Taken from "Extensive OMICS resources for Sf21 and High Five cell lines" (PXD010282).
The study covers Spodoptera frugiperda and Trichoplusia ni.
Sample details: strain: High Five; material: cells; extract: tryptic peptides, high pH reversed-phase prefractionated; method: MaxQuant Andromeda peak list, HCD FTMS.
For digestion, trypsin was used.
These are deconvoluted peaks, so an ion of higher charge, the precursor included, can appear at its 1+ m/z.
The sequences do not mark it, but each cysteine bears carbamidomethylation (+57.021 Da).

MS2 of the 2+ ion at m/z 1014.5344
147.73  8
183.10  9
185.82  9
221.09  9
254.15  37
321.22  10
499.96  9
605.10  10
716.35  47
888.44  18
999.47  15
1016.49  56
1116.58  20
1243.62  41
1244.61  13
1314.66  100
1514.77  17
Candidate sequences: {"ASLLESLAQVQATPEEVSR": "strong"}
Modified residues: none
Chemical formula: C86H146N24O32
Share of listed intensity explained: 77%
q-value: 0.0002
Source protein: RNA helicase (LOC113494093, A0A7E5VI89)
Protein's organism: Trichoplusia ni
Precursor neutral mass: 2027.054 Da
Order taken from the database: A1-E5, S6-L7, Q9-V10, A12-T13, P14-R19
Identified fragments: y6 716.35 | y8 +AT 888.44 | y9 +Q 1016.49 | y11 +QV 1243.62 | y12 +A 1314.66 | y14 +SL 1514.77 | y9-NH3 999.47 | b3-H2O 254.15